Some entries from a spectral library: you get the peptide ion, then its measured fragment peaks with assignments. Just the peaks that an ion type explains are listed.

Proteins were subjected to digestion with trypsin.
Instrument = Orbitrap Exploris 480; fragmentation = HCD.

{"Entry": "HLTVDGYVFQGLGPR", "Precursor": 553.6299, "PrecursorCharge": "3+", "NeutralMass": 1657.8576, "ms2": [[101.072, 121, "Imm-Q"], [110.072, 124, "Imm-H"], [120.081, 999, "Imm-F"], [136.077, 707, "Imm-Y"], [165.104, 73, "y(3)²⁺"], [175.121, 120, "y(1)"], [201.126, 114, "int TV"], [251.149, 71, "b(2)"], [276.135, 72, "int FQ"], [312.170, 72, "y(3)-NH3"], [329.195, 199, "y(3)"], [442.281, 73, "y(4)"], [482.271, 70, "y(5)-NH3"], [499.301, 803, "y(5)"], [566.299, 83, "b(5)"], [610.329, 130, "y(6)-NH3"], [623.317, 345, "b(6)"], [627.362, 528, "y(6)"], [758.389, 228, "a(7)"], [768.376, 162, "b(7)-H2O"], [774.430, 720, "y(7)"], [786.381, 569, "b(7)"], [857.457, 77, "a(8)"], [867.442, 91, "b(8)-H2O"], [885.454, 239, "b(8)"]]}
Est. probability: 99%

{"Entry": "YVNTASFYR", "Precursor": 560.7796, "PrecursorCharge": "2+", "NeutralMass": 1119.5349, "ms2": [[136.077, 999, "Imm-Y"], [175.120, 181, "y(1)"], [216.099, 71, "int NT"], [235.146, 958, "a(2)"], [263.140, 225, "b(2)"], [572.287, 223, "y(4)"], [626.290, 56, "y(5)-NH3"], [643.322, 273, "y(5)"], [744.371, 237, "y(6)"], [840.409, 149, "y(7)-H2O"], [841.393, 184, "y(7)-NH3"], [858.417, 867, "y(7)"]]}
Est. probability: 99%

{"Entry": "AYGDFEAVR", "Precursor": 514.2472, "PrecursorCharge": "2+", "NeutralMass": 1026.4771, "ms2": [[102.055, 45, "Imm-E"], [120.081, 87, "Imm-F"], [136.076, 735, "Imm-Y"], [175.120, 127, "y(1)"], [207.114, 662, "a(2)"], [235.109, 77, "b(2)"], [345.228, 71, "y(3)"], [474.270, 137, "y(4)"], [621.337, 298, "y(5)"], [736.366, 165, "y(6)"], [793.387, 999, "y(7)"]]}
Est. probability: 99%

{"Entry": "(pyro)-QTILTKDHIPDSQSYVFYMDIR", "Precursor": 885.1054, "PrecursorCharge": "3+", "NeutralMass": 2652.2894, "ms2": [[136.077, 250, "Imm-Y"], [175.122, 230, "y(1)"], [288.206, 566, "y(2)"], [460.749, 390, "b(8)²⁺"], [517.287, 224, "b(9)²⁺"], [534.274, 194, "y(4)"], [697.333, 290, "y(5)"], [765.400, 396, "b(7)-H2O"], [844.403, 999, "y(6)"], [920.490, 375, "b(8)"], [943.479, 482, "y(7)"], [1033.580, 583, "b(9)"], [1106.537, 460, "y(8)"], [1193.583, 441, "y(9)"], [1408.657, 254, "y(11)"], [1620.740, 240, "y(13)"]]}
Est. probability: 99%

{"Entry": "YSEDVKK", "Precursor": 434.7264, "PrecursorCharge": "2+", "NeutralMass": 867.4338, "ms2": [[102.055, 11, "Imm-E"], [129.103, 220, "y(1)-H2O"], [130.087, 35, "y(1)-NH3"], [136.076, 999, "Imm-Y"], [147.114, 70, "y(1)"], [217.083, 12, "int SE"], [223.109, 156, "a(2)"], [228.173, 36, "int VK"], [233.094, 18, "b(2)-H2O"], [245.079, 16, "int ED"], [251.104, 71, "b(2)"], [257.199, 13, "y(2)-H2O"], [275.209, 94, "y(2)"], [332.110, 84, "int SED"], [344.147, 11, "int EDV"], [353.193, 20, "y(6)²⁺"], [362.136, 13, "b(3)-H2O"], [374.278, 72, "y(3)"], [425.722, 12, "prec-H2O²⁺"], [426.213, 39, "prec-NH3²⁺"], [431.180, 43, "int SEDV"], [489.306, 73, "y(4)"], [495.173, 24, "b(4)"], [600.338, 37, "y(5)-H2O"], [618.349, 189, "y(5)"], [687.372, 41, "y(6)-H2O"], [705.381, 538, "y(6)"]]}
Est. probability: 99%

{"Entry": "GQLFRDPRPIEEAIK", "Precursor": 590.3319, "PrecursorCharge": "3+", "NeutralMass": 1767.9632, "ms2": [[129.103, 67, "y(1)-H2O"], [130.087, 66, "y(1)-NH3"], [147.114, 125, "y(1)"], [186.089, 11, "b(2)"], [254.162, 37, "int PR"], [260.197, 25, "y(2)"], [331.235, 21, "y(3)"], [460.280, 13, "y(4)"], [518.301, 19, "y(9)-NH3²⁺"], [526.811, 999, "y(9)²⁺"], [593.343, 20, "int PRPIE"], [700.343, 11, "b(6)-NH3"], [717.371, 876, "b(6)"], [722.386, 60, "int PRPIEE"], [755.398, 42, "b(13)²⁺"], [799.462, 44, "y(7)"], [811.938, 19, "b(14)²⁺"]]}
Est. probability: 98%